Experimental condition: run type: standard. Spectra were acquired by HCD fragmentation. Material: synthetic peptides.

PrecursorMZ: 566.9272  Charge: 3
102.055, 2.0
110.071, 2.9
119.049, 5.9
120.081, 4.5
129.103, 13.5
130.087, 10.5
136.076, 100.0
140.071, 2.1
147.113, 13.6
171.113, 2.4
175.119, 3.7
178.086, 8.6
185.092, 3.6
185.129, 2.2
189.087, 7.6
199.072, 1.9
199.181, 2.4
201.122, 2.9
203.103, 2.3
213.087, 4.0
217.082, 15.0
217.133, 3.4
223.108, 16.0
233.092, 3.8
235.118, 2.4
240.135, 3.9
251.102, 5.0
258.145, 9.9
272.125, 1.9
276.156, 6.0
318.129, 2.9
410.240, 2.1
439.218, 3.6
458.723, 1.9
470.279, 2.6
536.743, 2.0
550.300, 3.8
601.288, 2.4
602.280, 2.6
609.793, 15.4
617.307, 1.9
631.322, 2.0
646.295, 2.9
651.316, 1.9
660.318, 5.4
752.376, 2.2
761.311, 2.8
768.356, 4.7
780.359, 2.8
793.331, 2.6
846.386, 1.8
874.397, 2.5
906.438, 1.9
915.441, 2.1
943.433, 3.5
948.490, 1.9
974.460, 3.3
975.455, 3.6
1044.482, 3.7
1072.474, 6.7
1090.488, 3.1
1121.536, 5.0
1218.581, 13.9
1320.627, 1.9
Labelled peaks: y1 +K 147.113 | y2 +E 276.156 | y3 +Y 439.218 | y4 +Y 602.280 | y7 +SRE 974.460 | y8 +F 1121.536 | y9 +P 1218.581 | y9++ 609.793 | y10++ +T 660.318 | y12++ +SE 768.356 | b2 +YS 251.102 | y1-H2O 129.103 | y1-NH3 130.087 | y2-H2O 258.145 | y10-H2O++ 651.316 | b2-H2O 233.092 | a2 223.108 | SE-CO internal 189.087 | SE-H2O internal 199.072 | SE internal 217.082 | SET internal 318.129 | PFSRE internal 617.307 | immonium E 102.055 | immonium F 120.081 | immonium Y 136.076 | y7 isotope 975.455
ID: YSETPFSREYYEK
Chance of being right: 99%
Alternative assignments: none close
Formula: C78H107N17O26 | Calculated monoisotopic mass: 1697.7573 Da | Precursor error: +1.4 ppm | Intensity explained: 71%